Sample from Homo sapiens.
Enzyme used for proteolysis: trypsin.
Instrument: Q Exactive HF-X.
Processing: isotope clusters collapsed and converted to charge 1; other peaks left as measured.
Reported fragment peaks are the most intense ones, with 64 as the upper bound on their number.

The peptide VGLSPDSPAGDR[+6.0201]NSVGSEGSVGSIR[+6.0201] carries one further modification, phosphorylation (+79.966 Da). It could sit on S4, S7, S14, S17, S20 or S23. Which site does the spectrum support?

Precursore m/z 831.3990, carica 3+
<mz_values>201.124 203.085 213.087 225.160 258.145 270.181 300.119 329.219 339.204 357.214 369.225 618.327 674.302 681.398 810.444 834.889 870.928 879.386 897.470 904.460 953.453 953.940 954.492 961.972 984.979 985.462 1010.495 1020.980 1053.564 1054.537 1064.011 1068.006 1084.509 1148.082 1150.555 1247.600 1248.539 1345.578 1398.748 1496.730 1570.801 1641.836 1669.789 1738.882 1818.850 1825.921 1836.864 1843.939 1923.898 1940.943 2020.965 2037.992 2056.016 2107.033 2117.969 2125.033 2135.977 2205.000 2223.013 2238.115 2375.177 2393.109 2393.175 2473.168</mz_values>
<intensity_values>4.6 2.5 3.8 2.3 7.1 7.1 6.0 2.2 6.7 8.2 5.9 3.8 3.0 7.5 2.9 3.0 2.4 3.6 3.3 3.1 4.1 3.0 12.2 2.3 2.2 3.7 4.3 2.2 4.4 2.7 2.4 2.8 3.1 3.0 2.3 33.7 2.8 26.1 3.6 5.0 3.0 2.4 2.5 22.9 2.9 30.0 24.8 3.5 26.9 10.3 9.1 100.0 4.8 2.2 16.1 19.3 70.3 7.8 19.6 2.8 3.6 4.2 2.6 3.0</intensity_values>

Ion(s) y(9) at 897.470, y(10) at 954.492 and y(11) at 1053.564: match for S14, no match for S17. S14, not S20, is consistent with y(7) at 681.398, y(10) at 954.492 and y(11) at 1053.564. A modification at S14 accounts for y(16)++ at 834.889, y(14) at 1496.730 and y(18) at 1836.864, whereas one at S7 does not. The answer is S14, corresponding to VGLSPDSPAGDR[+6.0201]NS[+79.9663]VGSEGSVGSIR[+6.0201].

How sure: near certain
Explained peaks: 201.124 -> int. LS; 213.087 -> int. PD; 258.145 -> int. GLS; 270.181 -> b(3); 300.119 -> int. SPD; 329.219 -> a(4); 339.204 -> b(4)-H2O; 357.214 -> b(4); 681.398 -> y(7); 810.444 -> y(8); 834.889 -> y(16)++; 897.470 -> y(9); 953.453 -> y(19)-H2O++; 953.940 -> y(19)-NH3++; 954.492 -> y(10); 1053.564 -> y(11); 1148.082 -> y(24)-H3PO4++; 1398.748 -> y(14)-H3PO4; 1496.730 -> y(14); 1570.801 -> y(16)-H3PO4; 1641.836 -> y(17)-H3PO4; 1738.882 -> y(18)-H3PO4; 1818.850 -> y(18)-H2O; 1825.921 -> y(19)-H3PO4; 1836.864 -> y(18); 1923.898 -> y(19); 1940.943 -> y(20)-H3PO4; 2037.992 -> y(21)-H3PO4; 2117.969 -> y(21)-H2O; 2125.033 -> y(22)-H3PO4; 2135.977 -> y(21); 2205.000 -> y(22)-H2O; 2223.013 -> y(22); 2238.115 -> y(23)-H3PO4; 2393.109 -> y(24)